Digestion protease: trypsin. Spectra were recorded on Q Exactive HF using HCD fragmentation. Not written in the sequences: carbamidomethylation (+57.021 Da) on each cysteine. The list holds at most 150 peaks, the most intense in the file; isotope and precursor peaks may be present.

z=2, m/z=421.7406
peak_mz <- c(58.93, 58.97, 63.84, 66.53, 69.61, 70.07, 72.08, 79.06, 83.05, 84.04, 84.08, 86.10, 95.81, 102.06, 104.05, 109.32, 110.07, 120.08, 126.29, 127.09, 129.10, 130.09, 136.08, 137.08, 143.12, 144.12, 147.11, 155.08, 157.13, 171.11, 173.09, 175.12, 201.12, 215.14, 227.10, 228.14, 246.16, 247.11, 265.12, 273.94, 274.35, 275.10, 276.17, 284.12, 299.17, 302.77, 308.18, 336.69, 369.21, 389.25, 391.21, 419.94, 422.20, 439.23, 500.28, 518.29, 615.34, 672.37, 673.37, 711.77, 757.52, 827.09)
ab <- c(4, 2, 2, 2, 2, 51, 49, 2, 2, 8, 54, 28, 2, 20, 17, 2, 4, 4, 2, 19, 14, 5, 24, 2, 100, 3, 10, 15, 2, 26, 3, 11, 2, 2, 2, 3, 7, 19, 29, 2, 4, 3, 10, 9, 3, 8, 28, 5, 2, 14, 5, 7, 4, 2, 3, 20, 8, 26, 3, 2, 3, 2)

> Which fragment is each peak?
70.07 is immonium P; 72.08 is immonium V; 84.04 is immonium E-H2O; 86.10 is immonium L/I; 102.06 is immonium E; 127.09 is int. GP-CO; 143.12 is a2; 144.12 is a2+i; 155.08 is int. GP; 171.11 is b2; 175.12 is y1; 227.10 is int. PE; 228.14 is b3; 276.17 is y2; 284.12 is int. GPE; 299.17 is y5-H2O(2+); 308.18 is y5(2+); 336.69 is y6(2+); 389.25 is y3; 500.28 is y4-H2O; 518.29 is y4; 615.34 is y5; 672.37 is y6; 673.37 is y6+i

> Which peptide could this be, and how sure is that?
AVGPEITR, 99%